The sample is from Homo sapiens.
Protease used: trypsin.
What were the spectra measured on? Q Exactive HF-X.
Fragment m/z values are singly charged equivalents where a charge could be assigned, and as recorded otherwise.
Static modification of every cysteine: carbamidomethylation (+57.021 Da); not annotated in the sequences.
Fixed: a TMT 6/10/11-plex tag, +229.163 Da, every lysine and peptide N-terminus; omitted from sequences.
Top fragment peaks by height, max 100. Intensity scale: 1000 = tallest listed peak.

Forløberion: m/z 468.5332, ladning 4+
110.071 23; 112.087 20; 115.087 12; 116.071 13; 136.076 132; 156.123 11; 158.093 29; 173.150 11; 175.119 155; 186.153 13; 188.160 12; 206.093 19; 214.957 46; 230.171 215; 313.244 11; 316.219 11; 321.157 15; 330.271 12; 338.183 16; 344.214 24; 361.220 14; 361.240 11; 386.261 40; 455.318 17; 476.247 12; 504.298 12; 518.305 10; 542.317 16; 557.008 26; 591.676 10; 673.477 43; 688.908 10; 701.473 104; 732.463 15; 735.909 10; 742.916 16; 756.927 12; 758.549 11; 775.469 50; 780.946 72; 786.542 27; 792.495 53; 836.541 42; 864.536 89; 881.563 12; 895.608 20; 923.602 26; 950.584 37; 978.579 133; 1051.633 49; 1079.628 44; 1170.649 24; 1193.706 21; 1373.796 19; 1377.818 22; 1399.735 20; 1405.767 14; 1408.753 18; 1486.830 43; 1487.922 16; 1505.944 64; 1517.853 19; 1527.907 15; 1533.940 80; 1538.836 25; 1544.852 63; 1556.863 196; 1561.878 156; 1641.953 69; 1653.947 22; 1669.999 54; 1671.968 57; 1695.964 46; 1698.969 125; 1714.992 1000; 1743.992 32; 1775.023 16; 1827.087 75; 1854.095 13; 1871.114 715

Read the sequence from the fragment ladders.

The 4+ precursor ion, m/z 468.5332, has neutral mass 1870.104 Da.

The y-ion series, read from the C-terminus, with a start of 19.018 (water plus a proton):
y1 175.119: +156.101 = R
y2 338.183: +163.064 = Y
y4 792.495: +454.312 = maybe K(+229.16) + P; order not shown
y(n) 1170.649: +378.154 = a gap, not read here
y(n) 1527.907: +357.258 = K(+229.16)
The gap from the last y ion to the whole peptide (MH+) is 343.20, which corresponds to N with the terminal +229.16

b ions, from the N-terminus, starting at a proton (1.007):
b1 344.214: +343.207 = N with the terminal +229.16
b2 701.473: +357.259 = K(+229.16)
b3 864.536: +163.063 = Y
b4 978.579: +114.043 = N
b5 1079.628: +101.049 = T
b7 1533.940: +454.312 = maybe K(+229.16) + P; order not shown
Gap from the last b ion to MH+ - H2O: 319.16 = maybe R + Y; order not shown

Partial sequence: NKYNT[454.312]YR.

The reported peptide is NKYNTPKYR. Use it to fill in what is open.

PK(+229.16) weighs 454.311, for the gap of 454.312.
Its calculated mass is 1870.103 Da, and the precursor gives 1870.104.

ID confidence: 0.99
Matched peaks:
ion	m/z
precursor	1871.114
tag ion	230.171
y1	175.119
b4	978.579
imm(Y)	136.076
b2	701.473
b3	864.536
b7	1533.940
a7	1505.944
y4	792.495
y4-NH3	775.469
a5	1051.633
b5	1079.628
a2	673.477
a3	836.541
a4	950.584
y1-NH3	158.093
y7	1170.649
b1	344.214
imm(R-NH3)	112.087
y2	338.183
y8	1527.907
y2-NH3	321.157
y6^2	504.298
a1	316.219